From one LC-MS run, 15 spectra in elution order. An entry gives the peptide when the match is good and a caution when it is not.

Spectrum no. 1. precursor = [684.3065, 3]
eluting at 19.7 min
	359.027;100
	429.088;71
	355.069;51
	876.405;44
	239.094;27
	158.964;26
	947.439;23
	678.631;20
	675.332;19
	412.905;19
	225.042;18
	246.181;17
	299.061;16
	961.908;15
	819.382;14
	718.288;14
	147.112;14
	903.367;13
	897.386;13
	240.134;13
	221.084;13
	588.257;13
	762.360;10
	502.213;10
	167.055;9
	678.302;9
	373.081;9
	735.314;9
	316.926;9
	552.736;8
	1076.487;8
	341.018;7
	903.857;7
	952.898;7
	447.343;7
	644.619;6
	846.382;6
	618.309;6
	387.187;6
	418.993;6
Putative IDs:
  KEEDSEKEEAGGSGGGEEVK (0.99)
Share of listed intensity explained: 43% | Order taken from the database: S5-E6, G15-E18
Peak labels: 147.112 is y1; 240.134 is b2-H2O; 246.181 is y2; 387.187 is b3; 502.213 is b4; 552.736 is b9^2+; 588.257 is b10^2+; 618.309 is y6; 675.332 is y7; 678.302 is precursor-H2O^3+; 678.631 is precursor-NH3^3+; 718.288 is b6; 762.360 is y8; 819.382 is y9; 846.382 is b7; 876.405 is y10; 897.386 is y18^2+; 903.367 is b18^2+; 947.439 is y11; 952.898 is b19^2+; 961.908 is y19^2+; 1076.487 is y12

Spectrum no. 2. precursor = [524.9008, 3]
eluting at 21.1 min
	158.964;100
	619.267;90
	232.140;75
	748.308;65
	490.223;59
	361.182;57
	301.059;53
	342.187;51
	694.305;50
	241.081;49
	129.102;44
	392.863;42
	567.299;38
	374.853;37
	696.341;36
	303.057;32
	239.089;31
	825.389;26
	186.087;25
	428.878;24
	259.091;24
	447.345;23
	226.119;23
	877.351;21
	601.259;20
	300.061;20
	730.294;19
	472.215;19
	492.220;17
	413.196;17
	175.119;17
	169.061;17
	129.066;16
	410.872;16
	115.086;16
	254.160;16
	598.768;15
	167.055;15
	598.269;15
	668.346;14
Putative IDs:
  GQRPQEEEEEEGR (0.99)
Share of listed intensity explained: 62% | Order taken from the database: G1-Q2, P4-Q5
Peak labels: 169.061 is b2-NH3; 175.119 is y1; 186.087 is b2; 226.119 is int(PQ); 232.140 is y2; 241.081 is int(EE-H2O); 254.160 is int(RP); 259.091 is int(EE); 342.187 is b3; 361.182 is y3; 413.196 is b7^2+; 472.215 is y4-H2O; 490.223 is y4; 567.299 is b5; 601.259 is y5-H2O; 619.267 is y5; 668.346 is a6; 694.305 is y11^2+; 696.341 is b6; 730.294 is y6-H2O; 748.308 is y6; 825.389 is b7; 877.351 is y7

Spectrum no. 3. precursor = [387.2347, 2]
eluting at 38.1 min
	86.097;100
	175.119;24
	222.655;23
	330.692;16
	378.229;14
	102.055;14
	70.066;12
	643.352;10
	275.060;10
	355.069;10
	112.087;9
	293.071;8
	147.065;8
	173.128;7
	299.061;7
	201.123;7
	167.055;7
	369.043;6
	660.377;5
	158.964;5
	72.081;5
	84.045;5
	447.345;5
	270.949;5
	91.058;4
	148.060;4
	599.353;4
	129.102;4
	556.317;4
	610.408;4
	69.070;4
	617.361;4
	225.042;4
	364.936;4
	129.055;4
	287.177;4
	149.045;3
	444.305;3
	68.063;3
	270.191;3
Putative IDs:
  KAATNIR (0.25)
  anything else (0.75)
Peak labels: 86.097 is imm(L/I); 112.087 is imm(R-NH3); 175.119 is y1; 270.191 is y2-H2O; 378.229 is precursor-H2O^2+; 556.317 is y5-H2O; 599.353 is b6

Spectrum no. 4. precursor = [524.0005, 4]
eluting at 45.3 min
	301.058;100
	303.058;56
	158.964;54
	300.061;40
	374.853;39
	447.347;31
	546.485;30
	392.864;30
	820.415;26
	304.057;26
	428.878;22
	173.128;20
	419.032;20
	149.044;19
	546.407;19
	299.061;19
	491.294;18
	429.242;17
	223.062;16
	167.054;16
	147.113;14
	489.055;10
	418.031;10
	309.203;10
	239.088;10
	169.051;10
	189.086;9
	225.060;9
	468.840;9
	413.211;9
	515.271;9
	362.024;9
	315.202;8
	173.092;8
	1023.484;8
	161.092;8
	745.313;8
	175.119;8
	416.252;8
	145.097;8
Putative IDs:
  TSSLGSTTTAYDTGTVHHEK (0.60)
  anything else (0.40)
Peak labels: 147.113 is y1; 161.092 is a2; 189.086 is b2; 413.211 is y3; 1023.484 is y9

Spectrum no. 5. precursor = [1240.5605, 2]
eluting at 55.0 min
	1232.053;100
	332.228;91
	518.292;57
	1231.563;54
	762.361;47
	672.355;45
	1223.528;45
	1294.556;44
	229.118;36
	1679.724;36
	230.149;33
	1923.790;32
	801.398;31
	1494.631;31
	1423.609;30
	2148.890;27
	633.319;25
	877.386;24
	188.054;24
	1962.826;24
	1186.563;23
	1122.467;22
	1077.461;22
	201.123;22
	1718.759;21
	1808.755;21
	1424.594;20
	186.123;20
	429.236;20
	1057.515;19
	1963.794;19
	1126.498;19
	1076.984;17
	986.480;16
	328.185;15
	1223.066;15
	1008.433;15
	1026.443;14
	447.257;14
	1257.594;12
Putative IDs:
  VEVTKDEGQAEATNMDEDADGKK (0.99)
Share of listed intensity explained: 92% | Order taken from the database: V1-E2, G8-Q9, G21-K23
Peak labels: 186.123 is int(GK); 201.123 is a2; 229.118 is b2; 230.149 is int(TK); 328.185 is b3; 332.228 is y3; 429.236 is b4; 447.257 is y4; 518.292 is y5; 633.319 is y6; 672.355 is b6; 762.361 is y7; 801.398 is b7; 877.386 is y8; 986.480 is b9; 1008.433 is y9; 1026.443 is y19^2+; 1057.515 is b10; 1076.984 is y20^2+; 1122.467 is y10; 1126.498 is y21^2+; 1186.563 is b11; 1223.528 is y11; 1231.563 is precursor-H2O^2+; 1232.053 is precursor-NH3^2+; 1257.594 is b12; 1294.556 is y12; 1423.609 is y13; 1494.631 is y14; 1679.724 is y16; 1718.759 is b16; 1808.755 is y17; 1923.790 is y18; 1962.826 is b18; 2148.890 is b20

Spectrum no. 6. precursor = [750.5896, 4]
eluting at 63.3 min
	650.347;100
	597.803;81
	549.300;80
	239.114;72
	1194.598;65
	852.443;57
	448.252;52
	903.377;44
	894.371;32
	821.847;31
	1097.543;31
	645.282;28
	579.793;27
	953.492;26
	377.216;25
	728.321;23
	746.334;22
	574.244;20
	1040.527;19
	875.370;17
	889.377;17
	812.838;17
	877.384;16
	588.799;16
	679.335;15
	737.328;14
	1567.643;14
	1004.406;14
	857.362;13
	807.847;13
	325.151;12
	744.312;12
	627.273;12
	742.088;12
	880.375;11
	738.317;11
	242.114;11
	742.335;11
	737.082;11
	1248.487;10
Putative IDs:
  HTFGMATEEEDKEHYPGSTTTTTATTR (0.99)
Share of listed intensity explained: 84% | Order taken from the database: H1-T2, F3-M5, E9-D11, K12-H14, T25-R27
Peak labels: 239.114 is b2; 242.114 is int(PGS); 377.216 is y3; 448.252 is y4; 549.300 is y5; 574.244 is b5; 588.799 is y12-H2O^2+; 597.803 is y12^2+; 627.273 is b6-H2O; 645.282 is b6; 650.347 is y6; 679.335 is y13^2+; 728.321 is b7-H2O; 744.312 is b13-H2O^2+; 746.334 is b7; 812.838 is b14-H2O^2+; 821.847 is b14^2+; 852.443 is y8; 857.362 is b8-H2O; 875.370 is b8; 894.371 is b15-H2O^2+; 903.377 is b15^2+; 953.492 is y9; 1040.527 is y10; 1097.543 is y11; 1194.598 is y12; 1248.487 is b11

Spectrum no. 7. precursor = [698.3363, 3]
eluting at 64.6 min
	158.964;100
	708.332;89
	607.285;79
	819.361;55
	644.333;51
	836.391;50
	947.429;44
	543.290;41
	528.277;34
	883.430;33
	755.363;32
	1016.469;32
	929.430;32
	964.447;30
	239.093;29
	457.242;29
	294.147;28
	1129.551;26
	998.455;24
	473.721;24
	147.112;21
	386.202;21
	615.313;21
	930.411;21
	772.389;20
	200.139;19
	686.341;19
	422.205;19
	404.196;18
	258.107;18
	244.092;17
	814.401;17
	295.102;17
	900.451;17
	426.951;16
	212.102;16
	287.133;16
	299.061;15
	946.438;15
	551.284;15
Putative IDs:
  AKDAAASAQDSLQQTGQQM(+15.99)K (0.99)
Share of listed intensity explained: 76% | Order taken from the database: A1-K2, D3-A4, G16-Q17
Peak labels: 147.112 is y1; 200.139 is b2; 244.092 is int(QD); 258.107 is int(DAA); 287.133 is int(SAQ); 294.147 is y2; 386.202 is b4; 404.196 is y3-H2O; 422.205 is y3; 457.242 is b5; 473.721 is y8-H2O^2+; 528.277 is b6; 543.290 is y5-CH4SO; 607.285 is y5; 615.313 is b7; 644.333 is y6-CH4SO; 686.341 is b8; 708.332 is y6; 772.389 is y7-CH4SO; 814.401 is b9; 819.361 is y7-NH3; 836.391 is y7; 900.451 is y8-CH4SO; 929.430 is b10; 946.438 is y8-H2O; 947.429 is y18^2+; 964.447 is y8; 998.455 is b11-H2O; 1016.469 is b11; 1129.551 is b12

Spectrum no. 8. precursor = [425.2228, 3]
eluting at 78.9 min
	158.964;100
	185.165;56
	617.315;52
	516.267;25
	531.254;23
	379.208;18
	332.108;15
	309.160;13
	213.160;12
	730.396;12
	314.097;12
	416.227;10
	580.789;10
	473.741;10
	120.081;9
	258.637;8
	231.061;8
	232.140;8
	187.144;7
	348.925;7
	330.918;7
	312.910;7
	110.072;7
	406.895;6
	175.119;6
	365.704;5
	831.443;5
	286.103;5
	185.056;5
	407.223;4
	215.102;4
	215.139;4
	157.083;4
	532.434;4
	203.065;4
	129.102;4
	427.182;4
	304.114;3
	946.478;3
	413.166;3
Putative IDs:
  IVDDTITHFGR (0.99)
Share of listed intensity explained: 69% | Species: Arabidopsis thaliana | Order taken from the database: none
Peak labels: 110.072 is imm(H); 120.081 is imm(F); 175.119 is y1; 185.165 is a2; 187.144 is int(TI-CO); 203.065 is int(DD-CO); 213.160 is b2; 215.102 is int(VD); 215.139 is int(TI); 231.061 is int(DD); 232.140 is y2; 258.637 is y4^2+; 309.160 is y5^2+; 314.097 is int(DDT-H2O); 332.108 is int(DDT); 365.704 is y6^2+; 379.208 is y3; 407.223 is y7-H2O^2+; 416.227 is y7^2+; 473.741 is y8^2+; 516.267 is y4; 531.254 is y9^2+; 580.789 is y10^2+; 617.315 is y5; 730.396 is y6; 831.443 is y7; 946.478 is y8

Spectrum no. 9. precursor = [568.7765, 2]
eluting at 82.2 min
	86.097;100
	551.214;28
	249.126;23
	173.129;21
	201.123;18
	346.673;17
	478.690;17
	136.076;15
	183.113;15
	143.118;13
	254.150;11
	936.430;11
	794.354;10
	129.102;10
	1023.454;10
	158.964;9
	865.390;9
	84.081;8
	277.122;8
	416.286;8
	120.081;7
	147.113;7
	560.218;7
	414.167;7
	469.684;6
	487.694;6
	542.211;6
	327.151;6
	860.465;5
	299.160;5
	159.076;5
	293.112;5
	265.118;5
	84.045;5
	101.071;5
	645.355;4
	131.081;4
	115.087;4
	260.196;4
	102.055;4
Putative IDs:
  ISAAC[+45.9877]NDGVLK (0.90)
Species: Arabidopsis thaliana
Peak labels: 84.081 is imm(K-NH3); 86.097 is imm(L/I); 129.102 is y1-H2O; 131.081 is int(SA-CO); 147.113 is y1; 159.076 is int(SA); 173.129 is a2; 183.113 is b2-H2O; 201.123 is b2; 254.150 is b3-H2O; 260.196 is y2; 416.286 is y4; 645.355 is y6; 794.354 is y7; 865.390 is y8; 936.430 is y9; 1023.454 is y10

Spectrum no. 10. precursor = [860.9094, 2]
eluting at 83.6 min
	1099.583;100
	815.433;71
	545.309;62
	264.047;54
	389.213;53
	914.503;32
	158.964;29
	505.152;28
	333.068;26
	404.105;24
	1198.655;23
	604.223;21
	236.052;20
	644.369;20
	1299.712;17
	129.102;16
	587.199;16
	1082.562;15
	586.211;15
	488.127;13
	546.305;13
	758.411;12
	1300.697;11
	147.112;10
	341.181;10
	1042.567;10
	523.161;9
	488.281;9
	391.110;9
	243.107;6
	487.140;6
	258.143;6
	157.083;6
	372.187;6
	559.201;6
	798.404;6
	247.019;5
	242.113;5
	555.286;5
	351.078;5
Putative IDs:
  NC[+45.9877]SATVGQVGNVGVNQK (0.90)
Peak labels: 129.102 is y1-H2O; 147.112 is y1; 236.052 is a2; 243.107 is int(NQ); 247.019 is b2-NH3; 258.143 is y2-NH3; 264.047 is b2; 333.068 is b3-H2O; 351.078 is b3; 372.187 is y3-NH3; 389.213 is y3; 404.105 is b4-H2O; 488.281 is y4; 505.152 is b5-H2O; 523.161 is b5; 545.309 is y5; 604.223 is b6-H2O; 644.369 is y6; 758.411 is y7; 798.404 is y8-NH3; 815.433 is y8; 914.503 is y9; 1042.567 is y10; 1082.562 is y11-NH3; 1099.583 is y11; 1198.655 is y12; 1299.712 is y13

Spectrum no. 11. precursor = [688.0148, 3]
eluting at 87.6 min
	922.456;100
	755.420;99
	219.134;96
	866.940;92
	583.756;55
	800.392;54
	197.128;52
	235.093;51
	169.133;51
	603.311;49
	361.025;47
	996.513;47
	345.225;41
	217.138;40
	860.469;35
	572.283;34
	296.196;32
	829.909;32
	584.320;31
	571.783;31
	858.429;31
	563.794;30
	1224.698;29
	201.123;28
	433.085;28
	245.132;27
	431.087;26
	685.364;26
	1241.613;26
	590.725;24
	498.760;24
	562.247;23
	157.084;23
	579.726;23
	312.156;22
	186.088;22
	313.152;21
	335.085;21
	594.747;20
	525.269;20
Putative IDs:
  VGSSSGKPTKPVVVADC[+45.9877]GQLS (0.90)
Species: Arabidopsis thaliana
Peak labels: 201.123 is y2-H2O; 219.134 is y2; 296.196 is int(PVV); 313.152 is b4-H2O; 335.085 is int(C[+45.9877]GQ); 603.311 is b7; 755.420 is b16^2+; 829.909 is b17^2+; 858.429 is b18^2+; 922.456 is b19^2+; 1224.698 is b13

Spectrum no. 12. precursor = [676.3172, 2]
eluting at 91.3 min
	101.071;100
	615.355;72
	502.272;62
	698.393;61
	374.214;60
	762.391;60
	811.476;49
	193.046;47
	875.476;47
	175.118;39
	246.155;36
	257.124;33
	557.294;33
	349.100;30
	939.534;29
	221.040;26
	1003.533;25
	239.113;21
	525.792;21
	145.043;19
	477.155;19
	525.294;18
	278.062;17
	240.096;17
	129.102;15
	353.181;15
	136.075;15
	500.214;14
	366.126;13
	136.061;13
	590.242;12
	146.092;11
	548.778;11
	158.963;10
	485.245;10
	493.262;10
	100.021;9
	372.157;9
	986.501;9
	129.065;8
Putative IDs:
  AC[+45.9877]QQLM[+15.9949]LQQAR (0.90)
Species: Arabidopsis thaliana
Peak labels: 101.071 is imm(Q); 175.118 is y1; 193.046 is a2; 221.040 is b2; 246.155 is y2; 257.124 is int(QQ); 278.062 is int(C[+45.9877]Q); 349.100 is b3; 374.214 is y3; 477.155 is b4; 485.245 is y4-NH3; 502.272 is y4; 590.242 is b5; 615.355 is y5; 698.393 is y6-CH4SO; 762.391 is y6; 811.476 is y7-CH4SO; 875.476 is y7; 939.534 is y8-CH4SO; 986.501 is y8-NH3; 1003.533 is y8

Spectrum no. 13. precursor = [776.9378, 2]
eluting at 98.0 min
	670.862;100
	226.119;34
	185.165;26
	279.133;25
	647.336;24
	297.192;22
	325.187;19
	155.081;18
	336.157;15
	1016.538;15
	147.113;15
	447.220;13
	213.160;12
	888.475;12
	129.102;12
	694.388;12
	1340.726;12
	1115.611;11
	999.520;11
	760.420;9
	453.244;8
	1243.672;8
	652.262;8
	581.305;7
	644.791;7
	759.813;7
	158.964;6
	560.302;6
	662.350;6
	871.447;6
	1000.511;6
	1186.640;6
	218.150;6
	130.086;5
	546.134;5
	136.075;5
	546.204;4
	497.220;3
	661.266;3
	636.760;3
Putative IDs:
  IVPGAVQQISLGNEK (0.99)
Share of listed intensity explained: 74% | Species: Arabidopsis thaliana | Order taken from the database: I1-V2, G12-E14
Peak labels: 129.102 is y1-H2O; 130.086 is y1-NH3; 147.113 is y1; 155.081 is int(PG); 185.165 is a2; 213.160 is b2; 226.119 is int(PGA); 325.187 is int(VPGA); 447.220 is y4; 453.244 is int(PGAVQ); 560.302 is y5; 581.305 is int(PGAVQQ); 647.336 is y6; 662.350 is y13-NH3^2+; 670.862 is y13^2+; 760.420 is y7; 871.447 is y8-NH3; 888.475 is y8; 999.520 is y9-NH3; 1016.538 is y9; 1115.611 is y10; 1186.640 is y11; 1243.672 is y12; 1340.726 is y13

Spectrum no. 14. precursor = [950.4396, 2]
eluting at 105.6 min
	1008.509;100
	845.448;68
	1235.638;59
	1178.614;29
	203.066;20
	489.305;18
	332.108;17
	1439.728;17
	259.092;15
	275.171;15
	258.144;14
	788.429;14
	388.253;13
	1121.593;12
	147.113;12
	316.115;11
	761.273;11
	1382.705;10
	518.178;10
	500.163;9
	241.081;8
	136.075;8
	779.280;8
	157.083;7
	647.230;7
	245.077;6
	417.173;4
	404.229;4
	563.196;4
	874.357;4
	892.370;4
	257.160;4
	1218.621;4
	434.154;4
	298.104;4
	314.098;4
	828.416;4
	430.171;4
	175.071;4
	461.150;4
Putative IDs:
  SDEEGFGGIYGGNQTLQK (0.99)
Share of listed intensity explained: 93% | Species: Arabidopsis thaliana | Order taken from the database: S1-D2, G12-Q14
Peak labels: 136.075 is imm(Y); 147.113 is y1; 175.071 is a2; 203.066 is b2; 241.081 is int(EE-H2O); 245.077 is int(DE); 257.160 is y2-H2O; 258.144 is y2-NH3; 259.092 is int(EE); 275.171 is y2; 298.104 is int(EEG-H2O); 314.098 is b3-H2O; 316.115 is int(EEG); 332.108 is b3; 388.253 is y3; 461.150 is b4; 489.305 is y4; 500.163 is b5-H2O; 647.230 is b6-H2O; 761.273 is b8-H2O; 779.280 is b8; 788.429 is y7; 828.416 is y8-NH3; 845.448 is y8; 874.357 is b9-H2O; 892.370 is b9; 1008.509 is y9; 1121.593 is y10; 1178.614 is y11; 1218.621 is y12-NH3; 1235.638 is y12; 1382.705 is y13; 1439.728 is y14

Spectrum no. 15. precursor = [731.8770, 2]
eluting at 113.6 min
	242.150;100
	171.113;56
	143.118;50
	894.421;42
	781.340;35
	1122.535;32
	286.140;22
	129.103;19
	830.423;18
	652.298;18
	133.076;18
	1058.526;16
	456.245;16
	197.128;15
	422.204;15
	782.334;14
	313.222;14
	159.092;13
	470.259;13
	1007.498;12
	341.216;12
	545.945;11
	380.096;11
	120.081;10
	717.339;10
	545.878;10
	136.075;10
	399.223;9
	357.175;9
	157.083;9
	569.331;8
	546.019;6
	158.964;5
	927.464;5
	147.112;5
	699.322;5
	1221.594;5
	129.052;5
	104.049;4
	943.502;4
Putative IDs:
  GLAVDIIETEM(+15.99)QK (0.99)
Share of listed intensity explained: 73% | Order taken from the database: G1-L2, T9-E10, M11-Q12
Peak labels: 129.103 is y1-H2O; 143.118 is a2; 147.112 is y1; 171.113 is b2; 242.150 is b3; 286.140 is int(AVD); 313.222 is a4; 341.216 is b4; 399.223 is int(LAVD); 422.204 is y3; 456.245 is b5; 569.331 is b6; 652.298 is y5; 717.339 is y6-CH4SO; 781.340 is y6; 830.423 is y7-CH4SO; 894.421 is y7; 943.502 is y8-CH4SO; 1007.498 is y8; 1122.535 is y9; 1221.594 is y10

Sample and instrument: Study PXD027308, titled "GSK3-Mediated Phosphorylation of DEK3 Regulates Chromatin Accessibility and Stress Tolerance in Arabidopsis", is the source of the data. The sample was obtained from Arabidopsis thaliana. Recorded for this sample: material: seedling nuclei; time: 10 days old; genotype: DEK3 T313D-GFP (phospho-mimic); treatment: GFP immunoprecipitation; extract: anti-GFP pull-down of cross-linked nuclear extract. Protease: trypsin. Instrument and fragmentation method: Q Exactive, HCD.